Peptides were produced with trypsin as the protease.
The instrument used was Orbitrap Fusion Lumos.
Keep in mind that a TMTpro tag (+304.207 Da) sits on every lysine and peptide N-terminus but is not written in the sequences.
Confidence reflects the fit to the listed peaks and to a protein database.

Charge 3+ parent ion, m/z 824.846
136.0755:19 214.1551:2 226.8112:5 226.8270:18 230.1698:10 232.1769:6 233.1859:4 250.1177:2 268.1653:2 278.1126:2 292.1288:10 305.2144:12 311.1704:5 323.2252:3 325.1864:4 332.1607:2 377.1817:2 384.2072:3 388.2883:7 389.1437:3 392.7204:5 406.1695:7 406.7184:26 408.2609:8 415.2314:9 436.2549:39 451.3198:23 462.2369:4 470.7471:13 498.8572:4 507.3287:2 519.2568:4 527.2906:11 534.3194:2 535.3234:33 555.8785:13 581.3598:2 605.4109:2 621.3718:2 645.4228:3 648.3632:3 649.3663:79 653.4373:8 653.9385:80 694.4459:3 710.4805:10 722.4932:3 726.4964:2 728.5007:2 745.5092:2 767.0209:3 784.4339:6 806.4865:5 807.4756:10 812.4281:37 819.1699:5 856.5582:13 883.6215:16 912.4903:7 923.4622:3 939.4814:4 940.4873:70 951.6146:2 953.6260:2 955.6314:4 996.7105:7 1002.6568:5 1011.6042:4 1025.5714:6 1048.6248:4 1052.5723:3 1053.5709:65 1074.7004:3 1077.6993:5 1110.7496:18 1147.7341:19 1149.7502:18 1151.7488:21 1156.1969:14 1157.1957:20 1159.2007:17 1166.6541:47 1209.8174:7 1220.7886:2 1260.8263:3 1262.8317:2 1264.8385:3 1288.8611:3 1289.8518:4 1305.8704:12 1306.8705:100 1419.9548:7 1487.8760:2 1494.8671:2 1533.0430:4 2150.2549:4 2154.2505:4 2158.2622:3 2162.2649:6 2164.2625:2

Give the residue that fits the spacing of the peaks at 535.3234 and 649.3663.
The gap comes to 114.0429. The residue that fits is asparagine (N), residue mass 114.0429.

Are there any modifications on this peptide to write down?
No modifications to list.

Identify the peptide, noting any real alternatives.
  MVNYQLIPVNLKK - very strong, 99%

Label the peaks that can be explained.
136.0755 is immonium Y, 250.1177 is internal NY-CO, 278.1126 is internal NY, 292.1288 is internal YQ, 305.2144 is whole tag, 311.1704 is internal PVN, 377.1817 is internal VNY, 406.1695 is internal NYQ, 408.2609 is a1, 436.2549 is b1, 451.3198 is y1, 498.8572 is y3++, 507.3287 is a2, 519.2568 is internal NYQL, 535.3234 is b2, 555.8785 is y4++, 605.4109 is y5++, 621.3718 is a3, 645.4228 is y6-NH3++, 649.3663 is b3, 653.9385 is y6++, 710.4805 is y7++, 767.0209 is y8++, 784.4339 is a4, 812.4281 is b4, 819.1699 is precursor-NH3+++, 856.5582 is internal PVNLK, 883.6215 is y2, 912.4903 is a5, 923.4622 is b5-NH3, 940.4873 is b5, 996.7105 is y3, 1011.6042 is b12++, 1025.5714 is a6, 1053.5709 is b6, 1110.7496 is y4, 1166.6541 is b7, 1209.8174 is y5, 1289.8518 is y6-NH3, 1306.8705 is y6, 1419.9548 is y7, 1533.0430 is y8

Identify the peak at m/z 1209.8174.
m/z 1209.8174 = y5; the last 5 residues (VNLKK), charge 1+.

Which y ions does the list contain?
y1, y2, y3, y4, y5, y6, y7 and y8.

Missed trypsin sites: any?
1 missed, following K12.